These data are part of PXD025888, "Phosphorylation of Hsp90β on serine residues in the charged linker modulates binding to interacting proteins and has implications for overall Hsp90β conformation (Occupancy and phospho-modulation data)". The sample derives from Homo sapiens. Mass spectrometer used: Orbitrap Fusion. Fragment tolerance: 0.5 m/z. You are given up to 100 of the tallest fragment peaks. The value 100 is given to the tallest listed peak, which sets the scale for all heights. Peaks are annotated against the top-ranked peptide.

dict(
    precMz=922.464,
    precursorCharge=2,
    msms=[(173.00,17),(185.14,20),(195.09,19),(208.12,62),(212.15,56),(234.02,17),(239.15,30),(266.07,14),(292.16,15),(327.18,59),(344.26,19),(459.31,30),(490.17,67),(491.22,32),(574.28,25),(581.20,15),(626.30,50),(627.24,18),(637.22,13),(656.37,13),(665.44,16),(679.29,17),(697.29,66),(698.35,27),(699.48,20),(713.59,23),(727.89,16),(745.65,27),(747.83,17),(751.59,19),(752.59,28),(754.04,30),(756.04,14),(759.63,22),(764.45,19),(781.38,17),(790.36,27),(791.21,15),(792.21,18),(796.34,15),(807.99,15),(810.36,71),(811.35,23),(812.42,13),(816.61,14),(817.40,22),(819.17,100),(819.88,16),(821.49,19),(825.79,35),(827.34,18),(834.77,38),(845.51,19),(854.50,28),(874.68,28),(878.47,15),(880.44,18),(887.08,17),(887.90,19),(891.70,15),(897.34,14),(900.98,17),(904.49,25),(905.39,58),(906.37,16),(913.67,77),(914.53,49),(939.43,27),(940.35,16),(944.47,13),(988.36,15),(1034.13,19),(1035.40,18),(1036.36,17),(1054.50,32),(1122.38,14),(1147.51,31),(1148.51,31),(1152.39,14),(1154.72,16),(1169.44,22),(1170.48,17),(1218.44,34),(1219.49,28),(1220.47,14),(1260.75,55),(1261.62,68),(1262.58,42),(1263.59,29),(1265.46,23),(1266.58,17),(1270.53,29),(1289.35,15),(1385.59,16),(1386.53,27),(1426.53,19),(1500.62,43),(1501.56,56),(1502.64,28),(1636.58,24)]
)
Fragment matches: {"y2 +GK[+8.0142]": 212.15, "y3 +D": 327.18, "y4 +Y": 490.17, "y5 +K[+8.0142]": 626.30, "y6 +A": 697.29, "y7 +I": 810.36, "y8 +E": 939.43, "y9 +D": 1054.50, "y10 +D": 1169.44, "y11 +T": 1270.53, "y12 +D": 1385.59, "y13 +D": 1500.62, "y14++ +K[+8.0142]": 819.17, "y15++ +K[+8.0142]": 887.08, "b2 +AK[+8.0142]": 208.12, "b3 +K[+8.0142]": 344.26, "b4 +D": 459.31, "b5 +D": 574.28, "b7 +TD": 790.36, "b8 +D": 905.39, "b10 +EI": 1147.51, "b11 +A": 1218.44, "b15++": 845.51, "y2-NH3": 195.09, "y6-H2O": 679.29, "precursor-H2O++": 913.67, "y5 isotope": 627.24, "y6 isotope": 698.35, "b7 isotope": 791.21, "y7 isotope": 811.35, "b8 isotope": 906.37, "y8 isotope": 940.35, "y10 isotope": 1170.48, "b11 isotope": 1219.49}
Best hit: AK[+8.0142]K[+8.0142]DDTDDEIAK[+8.0142]YDGK[+8.0142] (0.99)
Elemental formula: C52[13C]24H122N12[15N]8O31
Matched intensity: 45%
Backbone bonds with an ion: 15 of 15
Protein: Calnexin (CANX, P27824)
Protein positions: 88-103
Species: Homo sapiens
Residues the ladder does not order: none